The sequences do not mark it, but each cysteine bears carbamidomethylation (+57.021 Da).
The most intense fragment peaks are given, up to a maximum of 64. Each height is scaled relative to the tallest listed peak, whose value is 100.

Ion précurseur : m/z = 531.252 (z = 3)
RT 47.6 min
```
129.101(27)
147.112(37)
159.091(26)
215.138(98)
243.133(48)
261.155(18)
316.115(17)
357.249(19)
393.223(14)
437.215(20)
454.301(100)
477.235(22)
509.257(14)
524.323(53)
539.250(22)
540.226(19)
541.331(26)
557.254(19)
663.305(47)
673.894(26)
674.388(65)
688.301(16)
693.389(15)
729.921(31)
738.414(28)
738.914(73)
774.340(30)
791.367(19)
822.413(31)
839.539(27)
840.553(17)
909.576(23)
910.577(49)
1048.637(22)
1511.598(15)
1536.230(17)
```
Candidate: QALEDMIQWSENK
Certainty: 99%
Next best: none
Elemental formula: C68H106N18O24S
Calculated monoisotopic mass: 1590.7348 Da
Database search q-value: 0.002
Taxon: Caenorhabditis elegans
Neutral mass: 1590.734 Da
Stretches of unproven order: Q1-D5, S10-E11
Annotated peaks: 663.305 y(5); 147.112 y(1); 774.340 y(6)-NH3; 129.101 y(1)-H2O; 159.091 imm. W; 539.250 b(5)-H2O; 477.235 y(4); 791.367 y(6); 540.226 b(5)-NH3; 557.254 b(5); 261.155 y(2); 688.301 b(6)

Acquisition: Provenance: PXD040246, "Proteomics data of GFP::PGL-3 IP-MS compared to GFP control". The sample is from Caenorhabditis elegans. Sample conditions: material: embryos; treatment: heat stress (26 °C); extract: GFP-Trap immunoprecipitation. The sample was digested using trypsin. Instrument: Orbitrap Exploris 480; fragmentation: HCD.